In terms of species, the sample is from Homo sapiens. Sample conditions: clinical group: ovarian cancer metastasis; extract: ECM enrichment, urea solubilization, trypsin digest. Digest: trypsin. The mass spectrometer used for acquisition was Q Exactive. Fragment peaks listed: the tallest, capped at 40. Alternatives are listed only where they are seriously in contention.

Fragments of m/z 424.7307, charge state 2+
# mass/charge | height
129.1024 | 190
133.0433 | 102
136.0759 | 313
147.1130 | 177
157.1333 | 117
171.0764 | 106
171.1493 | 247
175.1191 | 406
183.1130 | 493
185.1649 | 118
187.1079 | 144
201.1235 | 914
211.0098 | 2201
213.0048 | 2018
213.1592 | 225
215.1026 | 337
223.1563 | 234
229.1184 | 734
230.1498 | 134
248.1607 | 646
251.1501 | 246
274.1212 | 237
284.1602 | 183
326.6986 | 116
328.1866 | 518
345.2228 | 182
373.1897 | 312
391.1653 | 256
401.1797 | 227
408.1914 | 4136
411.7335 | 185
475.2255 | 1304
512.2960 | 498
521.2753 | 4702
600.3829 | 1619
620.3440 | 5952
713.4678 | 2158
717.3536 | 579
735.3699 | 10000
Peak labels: 147.1130 = y1 +K; 248.1607 = y2 +T; 408.1914 = y3 +C[+57.0215]; 521.2753 = y4 +L; 620.3440 = y5 +V; 735.3699 = y6 +D; 229.1184 = b2 +LD; 328.1866 = b3 +V; 129.1024 = y1-H2O; 230.1498 = y2-H2O; 391.1653 = y3-NH3; 717.3536 = y6-H2O; 201.1235 = a2; 185.1649 = int. VL-CO; 187.1079 = int. DV-CO; 213.1592 = int. VL; 215.1026 = int. DV; 274.1212 = int. LC[+57.0215]; 373.1897 = int. VLC[+57.0215]; 133.0433 = imm. C(cam)
Possible identities:
1) LDVLC[+57.0215]TK (confident)
Molecular formula: C36H65N9O12S; Mass error: -0.6 ppm; Explained intensity: 70%; Organism: Homo sapiens; Observed mass: 847.447 Da; Stretches of unproven order: none